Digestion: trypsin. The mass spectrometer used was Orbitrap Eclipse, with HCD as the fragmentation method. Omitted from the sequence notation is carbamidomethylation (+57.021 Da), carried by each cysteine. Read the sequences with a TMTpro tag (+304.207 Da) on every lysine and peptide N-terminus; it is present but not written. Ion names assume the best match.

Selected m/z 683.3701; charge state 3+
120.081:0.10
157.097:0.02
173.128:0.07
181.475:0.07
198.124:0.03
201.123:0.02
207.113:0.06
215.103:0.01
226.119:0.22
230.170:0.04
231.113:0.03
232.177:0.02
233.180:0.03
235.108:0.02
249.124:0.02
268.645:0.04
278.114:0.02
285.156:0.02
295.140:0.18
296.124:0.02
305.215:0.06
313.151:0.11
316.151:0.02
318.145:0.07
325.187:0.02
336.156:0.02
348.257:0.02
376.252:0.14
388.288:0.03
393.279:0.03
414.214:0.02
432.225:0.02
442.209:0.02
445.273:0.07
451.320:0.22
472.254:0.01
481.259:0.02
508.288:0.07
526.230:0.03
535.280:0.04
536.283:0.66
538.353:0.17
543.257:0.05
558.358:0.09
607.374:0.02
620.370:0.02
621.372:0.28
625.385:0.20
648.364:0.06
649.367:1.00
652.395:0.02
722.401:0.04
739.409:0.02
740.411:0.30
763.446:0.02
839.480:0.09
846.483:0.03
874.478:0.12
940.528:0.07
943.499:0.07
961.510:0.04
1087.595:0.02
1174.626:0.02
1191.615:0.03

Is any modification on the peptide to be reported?
No modifications to list.

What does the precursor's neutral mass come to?
Result 2047.088 Da; calc: (m/z − 1.00728) × 3.

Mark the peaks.
120.08 imm. F | 173.13 int TV-CO | 198.12 int PQ-CO | 201.12 int TV | 207.11 int SF-CO | 215.10 int VD | 226.12 int PQ | 231.11 int FT-H2O | 235.11 int SF | 249.12 int FT | 295.14 int PQS-H2O | 305.22 intact tag | 313.15 int PQS | 316.15 int TVD | 318.15 int SFT-H2O | 336.16 int SFT | 348.26 a1 | 376.25 b1 | 451.32 y1 | 508.29 a2 | 536.28 b2 | 538.35 y2 | 607.37 y3-H2O | 621.37 a3 | 625.39 y3 | 649.37 b3 | 722.40 y4-H2O | 740.41 y4 | 839.48 y5 | 846.48 a5 | 874.48 b5 | 940.53 y6 | 943.50 b6-H2O | 961.51 b6 | 1087.60 y7 | 1174.63 y8 | 1191.62 b8-H2O

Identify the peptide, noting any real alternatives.
1) ACIPQSFTVDSSK: almost certain, 99%

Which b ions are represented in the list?
b1, b2, b3, b5 and b6.

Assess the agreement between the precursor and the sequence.
Error -1.0 ppm vs. calculated m/z 683.3708.